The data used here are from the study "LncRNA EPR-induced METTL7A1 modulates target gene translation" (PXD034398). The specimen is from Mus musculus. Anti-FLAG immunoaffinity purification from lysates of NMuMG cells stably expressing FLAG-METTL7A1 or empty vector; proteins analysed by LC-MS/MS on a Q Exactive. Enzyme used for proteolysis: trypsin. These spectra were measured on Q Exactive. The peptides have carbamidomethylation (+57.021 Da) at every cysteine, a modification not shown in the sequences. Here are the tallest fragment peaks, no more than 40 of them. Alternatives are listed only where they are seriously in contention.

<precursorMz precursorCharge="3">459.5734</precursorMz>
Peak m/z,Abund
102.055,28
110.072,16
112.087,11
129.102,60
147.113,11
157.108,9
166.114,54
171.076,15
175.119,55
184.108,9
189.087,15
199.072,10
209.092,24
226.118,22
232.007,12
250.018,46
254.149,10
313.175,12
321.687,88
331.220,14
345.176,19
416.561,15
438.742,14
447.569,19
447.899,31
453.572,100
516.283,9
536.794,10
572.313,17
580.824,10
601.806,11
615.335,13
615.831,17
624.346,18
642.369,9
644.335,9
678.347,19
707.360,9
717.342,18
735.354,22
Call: ESAGRPHPVDRR (high, 99%)
Precursor error: -6.2 ppm
Bond coverage: 6 of 11
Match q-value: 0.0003
Source protein: Signal-induced proliferation-associated 1-like protein 3 (Sipa1l3, G3X9J0)
Measured neutral mass: 1375.698 Da
Residues whose order the peaks leave open: A3-R5, P6-H7, P8-D10
Assignments:
y1	175.119
y2	331.220
y2++	166.114
y5	642.369
y5++	321.687
y7++	438.742
y10++	580.824
y11++	624.346
y11+++	416.561
b7	735.354
b11++	601.806
y1-H2O	157.108
y5-NH3++	313.175
y9-NH3++	536.794
y10-NH3++	572.313
y11-H2O++	615.335
y11-NH3++	615.831
b2-H2O	199.072
b7-H2O	717.342
a1	102.055
a2	189.087
a7	707.360
prec-H2O+++	453.572
immonium H	110.072
immonium R-NH3	112.087